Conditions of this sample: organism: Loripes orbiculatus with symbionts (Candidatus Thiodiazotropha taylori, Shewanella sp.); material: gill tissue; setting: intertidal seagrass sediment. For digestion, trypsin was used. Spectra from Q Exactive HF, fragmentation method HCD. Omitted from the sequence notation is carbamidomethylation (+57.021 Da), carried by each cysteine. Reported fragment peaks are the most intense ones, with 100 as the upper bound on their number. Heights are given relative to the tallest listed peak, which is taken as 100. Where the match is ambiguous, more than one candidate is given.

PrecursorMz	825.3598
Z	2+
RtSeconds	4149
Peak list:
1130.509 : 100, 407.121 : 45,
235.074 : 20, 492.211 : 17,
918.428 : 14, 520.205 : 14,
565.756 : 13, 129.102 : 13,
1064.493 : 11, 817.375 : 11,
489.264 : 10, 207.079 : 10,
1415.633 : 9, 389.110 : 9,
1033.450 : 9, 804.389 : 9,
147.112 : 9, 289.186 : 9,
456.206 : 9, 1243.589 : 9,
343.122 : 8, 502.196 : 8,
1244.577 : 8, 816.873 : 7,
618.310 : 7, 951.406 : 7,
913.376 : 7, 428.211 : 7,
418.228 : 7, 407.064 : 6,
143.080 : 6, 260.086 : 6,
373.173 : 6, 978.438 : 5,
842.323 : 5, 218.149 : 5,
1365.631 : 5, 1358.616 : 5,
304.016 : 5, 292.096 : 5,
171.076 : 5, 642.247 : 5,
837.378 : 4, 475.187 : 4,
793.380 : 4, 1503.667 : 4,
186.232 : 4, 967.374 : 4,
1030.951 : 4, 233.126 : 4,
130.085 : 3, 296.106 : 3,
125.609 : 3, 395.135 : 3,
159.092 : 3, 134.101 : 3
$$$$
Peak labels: 129.10 = y1-H2O; 130.09 = y1-NH3; 143.08 = internal-AA; 147.11 = y1; 159.09 = immonium W; 171.08 = b2-CH4SO; 207.08 = a2; 218.15 = y2; 235.07 = b2; 260.09 = internal-SGD; 289.19 = y3; 292.10 = b3; 343.12 = b4-CH4SO; 373.17 = internal-SGDL; 389.11 = b4-H2O; 407.12 = b4; 418.23 = y4; 456.21 = b5-CH4SO; 489.26 = y5; 492.21 = a5; 502.20 = b5-H2O; 520.21 = b5; 565.76 = y10^2; 618.31 = y6; 642.25 = internal-PDNWE; 804.39 = y7; 918.43 = y8; 1033.45 = y9; 1130.51 = y10; 1243.59 = y11; 1358.62 = y12; 1415.63 = y13
First choice: M(+15.99)SGDLPDNWEAEAAK
Confidence: confident, 99%
PTMs: oxidation on M1
Molecular formula: C69H104N18O27S
Calculated mass: 1648.7039 Da
Precursor mass error: +0.7 ppm
Share of listed intensity explained: 76%
Cleavages seen: 13 of 14
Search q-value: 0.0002
Protein match: Transketolase (tkt, A0A9E4N6I2)
Precursor neutral mass: 1648.705 Da
Order taken from the database: M1-S2